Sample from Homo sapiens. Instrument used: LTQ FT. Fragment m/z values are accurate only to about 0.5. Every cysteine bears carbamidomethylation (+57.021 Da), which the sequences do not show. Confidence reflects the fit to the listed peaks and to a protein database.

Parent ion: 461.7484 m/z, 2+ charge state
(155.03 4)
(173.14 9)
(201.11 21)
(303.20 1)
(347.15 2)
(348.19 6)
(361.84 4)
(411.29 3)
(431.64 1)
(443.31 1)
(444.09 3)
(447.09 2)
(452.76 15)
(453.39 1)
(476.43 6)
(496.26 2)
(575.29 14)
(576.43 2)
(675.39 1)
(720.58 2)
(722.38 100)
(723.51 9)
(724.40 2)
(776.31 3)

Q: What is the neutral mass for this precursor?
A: It comes to 921.482 Da, via (m/z − 1.00728) × 2.

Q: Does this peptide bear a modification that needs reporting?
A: Yes, it is modified: oxidation on P3.

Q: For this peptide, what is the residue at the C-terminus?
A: K, that is, lysine.

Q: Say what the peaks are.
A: 496.26 y(4), 722.38 y(6) +P(ox)L, 361.84 y(6) 2+, 411.29 y(7) 2+ +V, 201.11 b(2) +TV, 776.31 b(7), 173.14 a(2), 452.76 precursor-H2O 2+, 723.51 y(6) isotope

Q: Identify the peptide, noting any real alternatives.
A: TVP(ox)LEYGK
Chance of being right: 85%

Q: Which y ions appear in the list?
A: y4, y6 and y7.

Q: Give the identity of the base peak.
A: m/z 722.38, ion y(6), the last 6 residues (PLEYGK), charge 1+.